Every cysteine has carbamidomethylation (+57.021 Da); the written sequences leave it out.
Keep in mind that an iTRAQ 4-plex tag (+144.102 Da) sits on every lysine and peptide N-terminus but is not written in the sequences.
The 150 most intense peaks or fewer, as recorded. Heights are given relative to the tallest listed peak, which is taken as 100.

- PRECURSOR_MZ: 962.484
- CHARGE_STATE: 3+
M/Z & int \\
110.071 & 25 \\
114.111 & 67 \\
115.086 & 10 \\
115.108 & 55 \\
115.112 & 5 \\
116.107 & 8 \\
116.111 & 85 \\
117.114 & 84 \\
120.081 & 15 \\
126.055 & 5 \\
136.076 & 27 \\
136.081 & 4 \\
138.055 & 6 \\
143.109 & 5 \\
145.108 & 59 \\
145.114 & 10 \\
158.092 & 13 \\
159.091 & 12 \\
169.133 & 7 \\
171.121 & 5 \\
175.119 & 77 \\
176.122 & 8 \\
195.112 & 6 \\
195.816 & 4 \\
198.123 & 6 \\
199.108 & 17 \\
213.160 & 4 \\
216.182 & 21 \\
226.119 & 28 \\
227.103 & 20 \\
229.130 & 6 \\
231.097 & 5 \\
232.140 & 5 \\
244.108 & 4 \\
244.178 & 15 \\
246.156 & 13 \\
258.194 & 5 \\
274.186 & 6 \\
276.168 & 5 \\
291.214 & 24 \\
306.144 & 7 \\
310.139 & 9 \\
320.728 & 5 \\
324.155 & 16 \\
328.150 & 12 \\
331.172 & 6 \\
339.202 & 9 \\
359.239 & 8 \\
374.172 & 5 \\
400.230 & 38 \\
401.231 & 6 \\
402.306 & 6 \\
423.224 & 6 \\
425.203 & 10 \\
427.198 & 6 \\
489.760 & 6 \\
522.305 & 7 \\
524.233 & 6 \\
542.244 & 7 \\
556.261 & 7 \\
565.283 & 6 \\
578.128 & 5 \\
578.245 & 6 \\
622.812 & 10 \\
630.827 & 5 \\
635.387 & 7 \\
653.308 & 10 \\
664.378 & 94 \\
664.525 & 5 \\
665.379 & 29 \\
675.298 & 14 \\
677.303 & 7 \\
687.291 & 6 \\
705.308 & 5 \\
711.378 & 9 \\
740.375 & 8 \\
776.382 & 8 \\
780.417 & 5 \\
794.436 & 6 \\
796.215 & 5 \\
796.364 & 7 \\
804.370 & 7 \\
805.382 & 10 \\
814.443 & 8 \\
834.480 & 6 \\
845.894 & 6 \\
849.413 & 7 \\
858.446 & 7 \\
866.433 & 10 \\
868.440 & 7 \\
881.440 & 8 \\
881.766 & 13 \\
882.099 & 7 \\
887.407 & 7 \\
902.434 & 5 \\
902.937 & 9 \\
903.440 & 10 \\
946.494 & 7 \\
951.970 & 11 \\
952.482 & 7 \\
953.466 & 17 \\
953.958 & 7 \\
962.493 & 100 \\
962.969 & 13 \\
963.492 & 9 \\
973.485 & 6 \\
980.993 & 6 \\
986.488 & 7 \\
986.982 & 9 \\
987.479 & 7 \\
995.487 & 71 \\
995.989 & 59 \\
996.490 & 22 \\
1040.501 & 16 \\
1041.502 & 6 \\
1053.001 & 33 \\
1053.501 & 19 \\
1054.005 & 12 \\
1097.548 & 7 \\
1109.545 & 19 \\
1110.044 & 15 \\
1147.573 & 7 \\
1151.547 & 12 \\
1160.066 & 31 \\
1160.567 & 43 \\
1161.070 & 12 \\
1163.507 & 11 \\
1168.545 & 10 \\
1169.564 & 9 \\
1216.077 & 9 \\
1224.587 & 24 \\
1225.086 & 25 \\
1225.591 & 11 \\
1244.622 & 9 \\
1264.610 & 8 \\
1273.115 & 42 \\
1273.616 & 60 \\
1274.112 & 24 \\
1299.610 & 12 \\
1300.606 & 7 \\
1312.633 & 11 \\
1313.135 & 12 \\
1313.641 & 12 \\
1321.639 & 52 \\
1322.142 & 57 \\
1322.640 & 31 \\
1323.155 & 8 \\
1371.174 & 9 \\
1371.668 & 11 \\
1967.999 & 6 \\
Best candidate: not identified
Measured neutral mass: 2884.430 Da

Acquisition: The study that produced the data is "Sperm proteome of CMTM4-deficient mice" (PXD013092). Taxon: Mus musculus. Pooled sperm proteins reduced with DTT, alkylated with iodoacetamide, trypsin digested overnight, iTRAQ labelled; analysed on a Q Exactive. The sample: material: sperm; itraq mix: Cmtm4 knockout and wild type. The proteins underwent trypsin digestion. Measured on Q Exactive.